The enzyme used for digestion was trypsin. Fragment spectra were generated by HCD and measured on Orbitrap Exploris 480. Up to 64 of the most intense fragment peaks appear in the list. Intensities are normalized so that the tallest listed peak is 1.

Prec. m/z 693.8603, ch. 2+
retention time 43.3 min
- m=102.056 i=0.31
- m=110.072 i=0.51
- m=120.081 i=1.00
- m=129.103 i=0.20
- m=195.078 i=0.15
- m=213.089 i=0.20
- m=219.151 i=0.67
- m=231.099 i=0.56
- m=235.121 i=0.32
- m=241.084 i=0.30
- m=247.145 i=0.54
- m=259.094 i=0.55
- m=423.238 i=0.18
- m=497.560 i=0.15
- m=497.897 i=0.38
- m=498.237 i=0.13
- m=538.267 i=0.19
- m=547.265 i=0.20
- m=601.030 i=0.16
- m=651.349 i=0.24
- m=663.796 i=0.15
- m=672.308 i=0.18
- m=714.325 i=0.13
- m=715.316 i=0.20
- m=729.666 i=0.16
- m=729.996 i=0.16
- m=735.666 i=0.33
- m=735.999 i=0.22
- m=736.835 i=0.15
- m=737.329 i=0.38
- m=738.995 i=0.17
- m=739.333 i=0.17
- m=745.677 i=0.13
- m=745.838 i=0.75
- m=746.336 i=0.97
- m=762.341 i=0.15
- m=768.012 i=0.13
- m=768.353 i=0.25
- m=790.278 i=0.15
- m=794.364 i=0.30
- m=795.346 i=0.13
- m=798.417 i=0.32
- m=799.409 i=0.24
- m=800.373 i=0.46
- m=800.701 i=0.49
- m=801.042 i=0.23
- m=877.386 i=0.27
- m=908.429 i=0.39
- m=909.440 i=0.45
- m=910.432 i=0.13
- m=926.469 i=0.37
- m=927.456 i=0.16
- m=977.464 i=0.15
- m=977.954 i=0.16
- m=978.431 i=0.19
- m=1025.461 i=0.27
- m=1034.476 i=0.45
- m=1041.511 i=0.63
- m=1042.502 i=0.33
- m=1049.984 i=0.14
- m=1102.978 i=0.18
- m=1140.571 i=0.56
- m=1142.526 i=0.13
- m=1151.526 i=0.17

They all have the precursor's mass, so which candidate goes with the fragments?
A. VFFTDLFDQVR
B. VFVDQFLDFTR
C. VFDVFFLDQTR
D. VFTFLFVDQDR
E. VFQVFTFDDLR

The answer is B.

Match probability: 0.99
Peak assignments: 120.081 (imm(F)), 219.151 (a2), 247.145 (b2), 423.238 (y3), 538.267 (y4), 651.349 (y5), 798.417 (y6), 909.440 (y7-NH3), 926.469 (y7), 1041.511 (y8), 1140.571 (y9)